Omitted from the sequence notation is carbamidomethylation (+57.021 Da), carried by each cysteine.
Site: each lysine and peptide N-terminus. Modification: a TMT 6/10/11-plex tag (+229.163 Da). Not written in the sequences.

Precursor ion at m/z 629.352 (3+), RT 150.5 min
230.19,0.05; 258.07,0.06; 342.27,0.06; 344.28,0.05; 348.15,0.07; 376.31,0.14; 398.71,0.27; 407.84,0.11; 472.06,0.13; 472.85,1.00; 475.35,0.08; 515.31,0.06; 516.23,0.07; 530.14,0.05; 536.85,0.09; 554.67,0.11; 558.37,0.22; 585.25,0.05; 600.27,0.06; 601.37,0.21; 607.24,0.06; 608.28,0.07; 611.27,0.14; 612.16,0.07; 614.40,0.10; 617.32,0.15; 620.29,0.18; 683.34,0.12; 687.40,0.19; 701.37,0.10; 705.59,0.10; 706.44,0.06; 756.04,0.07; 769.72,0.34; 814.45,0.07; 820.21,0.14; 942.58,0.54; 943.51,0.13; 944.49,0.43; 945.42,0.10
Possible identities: {"GDVISIQPCPDVK": "near certain"}
Chemical formula: C77[13C]8H142N18[15N]2O25S
Calculated monoisotopic mass: 1885.0385 Da
Share of listed intensity explained: 62%
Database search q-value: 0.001
Protein: Transitional endoplasmic reticulum ATPase (Vcp, P46462)
Species: Rattus norvegicus
Neutral mass: 1885.034 Da
Peptide ends: one end was not made by the enzyme
Residues the ladder does not order: G1-I4, P8-C9, P10-D11
Fragment assignments:
m/z 344.28: y4^2+
m/z 376.31: y1
m/z 398.71: b6-H2O^2+
m/z 407.84: b6^2+
m/z 472.06: b7^2+
m/z 472.85: y6^2+
m/z 475.35: y2
m/z 536.85: y7^2+
m/z 600.27: b9^2+
m/z 614.40: b4
m/z 683.34: b5-H2O
m/z 687.40: y4
m/z 701.37: b5
m/z 756.04: b12^2+
m/z 814.45: b6
m/z 942.58: b7
m/z 943.51: b7 13C
m/z 944.49: y6
m/z 945.42: y6 13C

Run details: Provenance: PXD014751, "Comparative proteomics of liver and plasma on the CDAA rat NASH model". This one is from Rattus norvegicus. Experimental condition: strain: Han Wistar (RjHan:WI); time: 12 weeks on diet; diet: CDAA and CSAA animals mixed in one TMT plex. The enzyme used for digestion was trypsin. Note that the data were acquired on Orbitrap Fusion Lumos with CID fragmentation. Fragment m/z values are accurate only to about 0.5.